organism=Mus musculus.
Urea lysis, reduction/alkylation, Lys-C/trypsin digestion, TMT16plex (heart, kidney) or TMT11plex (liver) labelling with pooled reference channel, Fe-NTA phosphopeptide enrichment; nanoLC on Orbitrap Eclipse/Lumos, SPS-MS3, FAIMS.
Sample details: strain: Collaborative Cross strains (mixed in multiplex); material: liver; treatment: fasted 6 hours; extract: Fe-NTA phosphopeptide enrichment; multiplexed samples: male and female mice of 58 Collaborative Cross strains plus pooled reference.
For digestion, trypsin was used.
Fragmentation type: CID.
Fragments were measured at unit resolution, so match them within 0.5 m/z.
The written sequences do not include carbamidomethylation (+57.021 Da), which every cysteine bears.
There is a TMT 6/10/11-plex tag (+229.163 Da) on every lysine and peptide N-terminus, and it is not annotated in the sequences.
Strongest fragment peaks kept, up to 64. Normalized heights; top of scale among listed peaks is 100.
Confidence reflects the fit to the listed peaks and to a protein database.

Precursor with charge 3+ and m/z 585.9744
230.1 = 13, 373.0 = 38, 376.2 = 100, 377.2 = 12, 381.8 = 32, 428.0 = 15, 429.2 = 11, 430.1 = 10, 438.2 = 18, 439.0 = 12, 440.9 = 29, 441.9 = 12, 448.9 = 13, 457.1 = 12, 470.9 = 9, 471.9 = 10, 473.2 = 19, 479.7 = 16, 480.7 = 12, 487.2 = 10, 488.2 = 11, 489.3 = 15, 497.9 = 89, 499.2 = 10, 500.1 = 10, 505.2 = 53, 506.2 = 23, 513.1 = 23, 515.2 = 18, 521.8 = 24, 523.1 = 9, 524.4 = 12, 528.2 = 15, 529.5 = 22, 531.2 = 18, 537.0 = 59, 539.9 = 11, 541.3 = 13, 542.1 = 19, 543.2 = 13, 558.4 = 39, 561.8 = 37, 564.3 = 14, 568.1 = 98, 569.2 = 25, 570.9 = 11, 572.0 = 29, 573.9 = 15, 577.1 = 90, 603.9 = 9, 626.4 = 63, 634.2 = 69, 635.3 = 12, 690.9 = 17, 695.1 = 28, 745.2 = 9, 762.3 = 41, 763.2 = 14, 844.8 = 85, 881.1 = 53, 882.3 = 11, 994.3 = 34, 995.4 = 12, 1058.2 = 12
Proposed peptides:
1. S(ph)LGQWLQEEK: very strong
Modifications: phosphorylation on S1
Elemental formula: C70[13C]8H125N16[15N]2O25P
Theoretical neutral mass: 1754.9010 Da
Error: +0.2 ppm
Bond coverage: 6 of 9
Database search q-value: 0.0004
From protein: Carbamoyl-phosphate synthase [ammonia], mitochondrial (Cps1, Q8C196)
Protein positions: 148-157
Species: Mus musculus
Neutral mass: 1754.901 Da
Assignments: y1 at 376.2 | y2 at 505.2 | y3 at 634.2 | y4 at 762.3 | y4^2+ at 381.8 | y5^2+ at 438.2 | y6^2+ at 531.2 | b4 at 695.1 | b5 at 881.1 | b6 at 994.3 | b6^2+ at 497.9 | b7^2+ at 561.8 | b8^2+ at 626.4 | b9^2+ at 690.9 | y2-H2O at 487.2 | y2-NH3 at 488.2 | b6-H3PO4^2+ at 448.9 | b8-H3PO4^2+ at 577.1 | y1 iso1 at 377.2 | y2 iso1 at 506.2 | y3 iso1 at 635.3 | y4 iso1 at 763.2 | b5 iso1 at 882.3 | b6 iso1 at 995.4